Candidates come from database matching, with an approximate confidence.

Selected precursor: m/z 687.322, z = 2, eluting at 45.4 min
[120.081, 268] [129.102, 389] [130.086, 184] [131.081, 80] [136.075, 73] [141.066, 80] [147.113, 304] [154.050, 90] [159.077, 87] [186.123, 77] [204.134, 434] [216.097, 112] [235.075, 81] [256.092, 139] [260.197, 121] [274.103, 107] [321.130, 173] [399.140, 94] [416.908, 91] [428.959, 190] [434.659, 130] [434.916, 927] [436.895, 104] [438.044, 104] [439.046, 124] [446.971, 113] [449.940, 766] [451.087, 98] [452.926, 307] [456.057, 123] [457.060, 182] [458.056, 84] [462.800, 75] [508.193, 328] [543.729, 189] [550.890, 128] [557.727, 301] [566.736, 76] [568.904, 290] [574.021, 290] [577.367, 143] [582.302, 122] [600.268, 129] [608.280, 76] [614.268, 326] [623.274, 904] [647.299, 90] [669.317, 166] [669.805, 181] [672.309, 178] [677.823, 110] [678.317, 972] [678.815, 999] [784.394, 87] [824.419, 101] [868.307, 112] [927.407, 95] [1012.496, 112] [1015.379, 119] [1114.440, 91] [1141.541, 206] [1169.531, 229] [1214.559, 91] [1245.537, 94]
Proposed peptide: SGALNSNDAFVLK and a calcium ion in place of two protons (+37.947 Da), position not fixed by the fragments
Confidence: moderate, 70%
Also possible: none
Measured neutral mass: 1372.629 Da
Peak identities: F immonium at 120.08; y1-H2O at 129.10; y1-NH3 at 130.09; y1 at 147.11; b3 at 216.10; y2 at 260.20; y5 at 577.37; p-H2O 2+ at 678.32; p-NH3 2+ at 678.82; b9 at 868.31; b10 at 1015.38; b11 at 1114.44

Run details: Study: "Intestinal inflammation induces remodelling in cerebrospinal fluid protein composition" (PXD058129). The sample under study is from Mus musculus. Experimental condition: material: cerebrospinal fluid; extract: ENRICH-iST bead enrichment. Digestion of the proteins employed trypsin. Acquisition instrument: Q Exactive.